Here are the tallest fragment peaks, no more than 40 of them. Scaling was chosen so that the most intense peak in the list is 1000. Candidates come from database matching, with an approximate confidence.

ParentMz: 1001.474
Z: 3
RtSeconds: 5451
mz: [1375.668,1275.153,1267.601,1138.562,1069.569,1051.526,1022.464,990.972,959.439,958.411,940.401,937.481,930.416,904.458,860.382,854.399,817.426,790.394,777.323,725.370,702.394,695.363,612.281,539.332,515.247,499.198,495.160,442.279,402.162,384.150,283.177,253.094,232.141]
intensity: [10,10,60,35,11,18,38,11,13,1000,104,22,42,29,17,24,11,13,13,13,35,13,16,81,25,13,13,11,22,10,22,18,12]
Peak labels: b2 = 253.094, y4 = 515.247, y23²⁺ = 1375.668
Assignment: DHFC[Carbamidomethyl]ELDDERSPAAQYVDLLLNPER [60%]
Precursor neutral mass: 3001.400 Da

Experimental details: Sample from Homo sapiens. Sample details: strain: HEK293T; material: cells; genotype: overexpression of Flag-tagged human RIPK1; treatment: anti-Flag pull-down of Flag-RIPK1; extract: anti-Flag immunoprecipitate, in-gel tryptic digest. The digesting enzyme was trypsin. MS2 spectra: HCD, acquired on Orbitrap Fusion.